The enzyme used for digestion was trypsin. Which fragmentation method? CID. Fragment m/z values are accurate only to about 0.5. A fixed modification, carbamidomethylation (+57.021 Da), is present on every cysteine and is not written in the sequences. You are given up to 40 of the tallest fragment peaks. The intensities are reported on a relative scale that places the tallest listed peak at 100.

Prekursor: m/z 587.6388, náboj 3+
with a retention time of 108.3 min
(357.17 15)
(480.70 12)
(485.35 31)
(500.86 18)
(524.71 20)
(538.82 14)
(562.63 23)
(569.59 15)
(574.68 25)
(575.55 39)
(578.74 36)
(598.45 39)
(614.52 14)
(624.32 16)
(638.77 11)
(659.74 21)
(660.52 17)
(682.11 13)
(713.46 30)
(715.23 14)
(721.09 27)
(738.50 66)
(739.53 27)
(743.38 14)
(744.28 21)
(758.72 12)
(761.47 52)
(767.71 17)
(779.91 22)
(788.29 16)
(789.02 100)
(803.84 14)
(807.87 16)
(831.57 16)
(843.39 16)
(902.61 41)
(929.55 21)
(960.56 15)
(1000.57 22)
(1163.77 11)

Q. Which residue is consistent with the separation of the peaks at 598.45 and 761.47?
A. The spacing comes out at 163.02. That corresponds to tyrosine (Y), residue mass 163.06.

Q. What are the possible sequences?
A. ALVDSGAVTDAYIQAMK[Label:13C(6)15N(2)]
Posterior probability: 99%

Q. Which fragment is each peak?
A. 789.02 -> y15^2; 738.50 -> b15^2; 761.47 -> y6; 598.45 -> y5; 485.35 -> y4; 713.46 -> b8; 574.68 -> y10^2; 779.91 -> y15-18^2; 1000.57 -> b11; 929.55 -> b10; 524.71 -> y9^2; 500.86 -> b11^2; 357.17 -> y3 or b8^2; 803.84 -> b16^2; 614.52 -> b7; 743.38 -> y6-18; 682.11 -> y13^2; 1163.77 -> b12; 638.77 -> b13^2 or y12^2

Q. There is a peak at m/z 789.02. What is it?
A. The peak at m/z 789.02 is y15^2: the last 15 residues (VDSGAVTDAYIQAMK), charge 2+.

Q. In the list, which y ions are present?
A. y4, y5, y6, y9, y10, y13 and y15.

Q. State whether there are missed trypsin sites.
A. None were missed.

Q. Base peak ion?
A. That's y15^2 at m/z 789.02, in other words the last 15 residues (VDSGAVTDAYIQAMK), charge 2+.